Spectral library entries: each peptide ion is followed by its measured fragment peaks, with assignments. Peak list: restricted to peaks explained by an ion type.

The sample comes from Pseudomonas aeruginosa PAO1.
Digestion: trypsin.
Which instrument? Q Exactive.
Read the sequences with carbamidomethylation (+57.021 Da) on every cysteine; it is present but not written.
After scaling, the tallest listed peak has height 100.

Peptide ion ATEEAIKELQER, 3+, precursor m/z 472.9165
102.055 = 21.8 immonium E
145.097 = 75.9 a2
155.081 = 23.1 b2-H2O
173.092 = 56.1 b2
175.119 = 42.2 y1
203.102 = 26.4 int TE-CO
231.097 = 31.9 int TE
330.129 = 31.5 int EEA
401.725 = 39.8 y6(2+)
432.221 = 27.7 y3
458.269 = 22.4 y7(2+)
493.785 = 37.9 y8(2+)
545.304 = 47.8 y4
549.300 = 28.7 y9-H2O(2+)
558.306 = 57.7 y9(2+)
613.823 = 50.7 y10-H2O(2+)
622.828 = 76.4 y10(2+)
673.353 = 45.4 y11(2+)
674.347 = 97.1 y5
802.441 = 100.0 y6
915.526 = 30.4 y7
Confidence: very strong, 99%

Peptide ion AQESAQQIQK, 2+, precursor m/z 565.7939
84.045 = 6.6 immonium E-H2O
84.081 = 6.3 immonium K-NH3
101.071 = 11.6 immonium Q
129.102 = 12.4 y1-H2O
130.087 = 8.6 y1-NH3
147.113 = 22.1 y1
172.108 = 10.0 a2
183.077 = 58.4 b2-NH3
200.103 = 100.0 b2
242.150 = 6.7 int QI
257.161 = 9.1 y2-H2O
258.145 = 12.3 y2-NH3
275.172 = 17.5 y2
329.146 = 12.8 b3
388.256 = 18.4 y3
398.164 = 6.9 b4-H2O
415.195 = 8.9 int SAQQ
499.289 = 5.7 y4-NH3
516.316 = 13.0 y4
521.271 = 14.4 y9-H2O(2+)
627.346 = 6.2 y5-NH3
644.372 = 13.0 y5
715.411 = 20.4 y6
802.443 = 54.0 y7
913.476 = 13.5 y8-H2O
914.465 = 5.3 y8-NH3
931.485 = 80.3 y8
1042.515 = 12.5 y9-NH3
Confidence: very strong, 99%